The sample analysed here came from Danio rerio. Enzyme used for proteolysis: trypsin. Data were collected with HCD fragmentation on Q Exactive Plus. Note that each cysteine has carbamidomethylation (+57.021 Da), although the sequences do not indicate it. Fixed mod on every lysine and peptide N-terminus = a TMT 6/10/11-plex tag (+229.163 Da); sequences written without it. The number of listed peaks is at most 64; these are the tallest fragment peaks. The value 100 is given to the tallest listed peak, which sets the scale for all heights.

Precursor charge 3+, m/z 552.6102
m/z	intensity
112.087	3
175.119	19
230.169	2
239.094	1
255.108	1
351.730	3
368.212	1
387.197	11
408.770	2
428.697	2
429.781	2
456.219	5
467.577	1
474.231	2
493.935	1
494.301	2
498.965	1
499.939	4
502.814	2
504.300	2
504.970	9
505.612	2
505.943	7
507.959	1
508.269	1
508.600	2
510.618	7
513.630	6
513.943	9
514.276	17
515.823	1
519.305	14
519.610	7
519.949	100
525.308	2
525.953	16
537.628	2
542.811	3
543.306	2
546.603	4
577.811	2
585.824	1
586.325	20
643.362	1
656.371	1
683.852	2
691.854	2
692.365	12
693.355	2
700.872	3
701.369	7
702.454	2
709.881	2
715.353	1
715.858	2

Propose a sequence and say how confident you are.
KDREDS[Phospho]PDR, 99%

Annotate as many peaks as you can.
112.087 → imm R-NH3
175.119 → y1
230.169 → tag ion
351.730 → b2++
387.197 → y3
428.697 → y7-H3PO4++
429.781 → b3++
456.219 → y4-H3PO4
494.301 → b4++
519.949 → precursor-H3PO4+++
542.811 → b5-H2O++
543.306 → b5-NH3++
546.603 → precursor-H2O+++
586.325 → b6-H3PO4++
692.365 → b8-H3PO4++
702.454 → b2

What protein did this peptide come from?
Clathrin interactor 1a (clint1a, Q6DRL7), residues 224 to 232.

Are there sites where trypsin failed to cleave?
Missed sites: 2, after K1 and R3.